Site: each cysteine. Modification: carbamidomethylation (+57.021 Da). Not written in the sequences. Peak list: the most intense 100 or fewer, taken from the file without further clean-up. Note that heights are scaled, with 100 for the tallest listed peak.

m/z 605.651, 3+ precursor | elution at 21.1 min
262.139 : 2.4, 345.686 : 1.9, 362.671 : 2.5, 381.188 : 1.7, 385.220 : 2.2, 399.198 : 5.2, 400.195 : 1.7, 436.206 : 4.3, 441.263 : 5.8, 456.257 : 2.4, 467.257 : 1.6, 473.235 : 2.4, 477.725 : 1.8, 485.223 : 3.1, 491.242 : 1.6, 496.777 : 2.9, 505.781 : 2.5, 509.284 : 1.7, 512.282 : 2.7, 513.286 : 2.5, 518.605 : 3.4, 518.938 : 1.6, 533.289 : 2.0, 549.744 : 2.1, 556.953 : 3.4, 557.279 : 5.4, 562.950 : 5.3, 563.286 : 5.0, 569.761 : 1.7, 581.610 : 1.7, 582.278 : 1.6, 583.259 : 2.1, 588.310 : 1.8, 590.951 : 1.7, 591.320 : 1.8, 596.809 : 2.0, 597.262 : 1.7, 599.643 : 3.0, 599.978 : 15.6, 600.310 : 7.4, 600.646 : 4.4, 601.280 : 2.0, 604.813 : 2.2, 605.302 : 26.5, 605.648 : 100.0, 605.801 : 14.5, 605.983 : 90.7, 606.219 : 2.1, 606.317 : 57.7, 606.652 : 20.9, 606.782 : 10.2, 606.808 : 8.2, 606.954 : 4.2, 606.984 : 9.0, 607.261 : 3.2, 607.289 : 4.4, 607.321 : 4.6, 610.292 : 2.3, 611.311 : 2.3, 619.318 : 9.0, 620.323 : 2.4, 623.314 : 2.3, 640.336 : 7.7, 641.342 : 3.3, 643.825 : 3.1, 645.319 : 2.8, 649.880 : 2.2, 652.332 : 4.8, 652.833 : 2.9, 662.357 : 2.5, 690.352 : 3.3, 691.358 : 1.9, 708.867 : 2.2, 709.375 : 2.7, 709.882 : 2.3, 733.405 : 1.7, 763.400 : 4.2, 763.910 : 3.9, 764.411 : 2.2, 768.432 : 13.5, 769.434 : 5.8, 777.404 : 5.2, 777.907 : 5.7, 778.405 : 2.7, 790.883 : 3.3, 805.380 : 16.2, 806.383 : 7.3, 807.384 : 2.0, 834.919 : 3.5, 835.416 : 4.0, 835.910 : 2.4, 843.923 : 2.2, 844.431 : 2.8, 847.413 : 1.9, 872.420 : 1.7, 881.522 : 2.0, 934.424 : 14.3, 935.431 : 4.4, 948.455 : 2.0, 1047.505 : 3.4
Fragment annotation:
262.139,y2
399.198,y3
512.282,y4
640.336,y5
768.432,y6
881.522,y7
441.263,y7 2+
505.781,y8 2+
456.257,b4
619.318,b5
690.352,b6
345.686,b6 2+
805.380,b7
934.424,b8
1047.505,b9
588.310,b10 2+
652.332,b11 2+
708.867,b12 2+
777.404,b13 2+
834.919,b14 2+
381.188,y3-H2O
623.314,y5-NH3
496.777,y8-H2O 2+
643.825,b11-NH3 2+
591.320,a5
662.357,a6
599.643,p-H2O 3+
599.978,p-NH3 3+
605.648,p 3+
600.310,p-NH3 3+ 13C
600.646,p-NH3 3+ 13C2
605.983,p 3+ 13C
606.317,p 3+ 13C2
606.652,p 3+ 13C3
620.323,b5 13C
641.342,y5 13C
652.833,b11 2+ 13C
691.358,b6 13C
709.375,b12 2+ 13C
709.882,b12 2+ 13C2
769.434,y6 13C
777.907,b13 2+ 13C
778.405,b13 2+ 13C2
806.383,b7 13C
807.384,b7 13C2
835.416,b14 2+ 13C
835.910,b14 2+ 13C2
935.431,b8 13C
Best match: RLGEYADEIKQIHDK
Confidence: 99%
Mods: none | Chemical formula: C79H127N23O26 | Monoisotopic mass: 1813.9323 Da | Bond coverage: 11 of 14 | Source protein: Uridylate kinase (pyrH, A0AAC9GHZ7) | Residues: 27-41 | Neutral mass: 1813.931 Da | Order not fixed by the main ion series: R1-E4

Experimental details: Source organism: Flavobacterium sp. F52. Recorded for this sample: strain: DSM2064 (UW101); material: whole cells; medium: minimal A medium with glucose. Enzyme: trypsin. What were the spectra measured on? Orbitrap Fusion.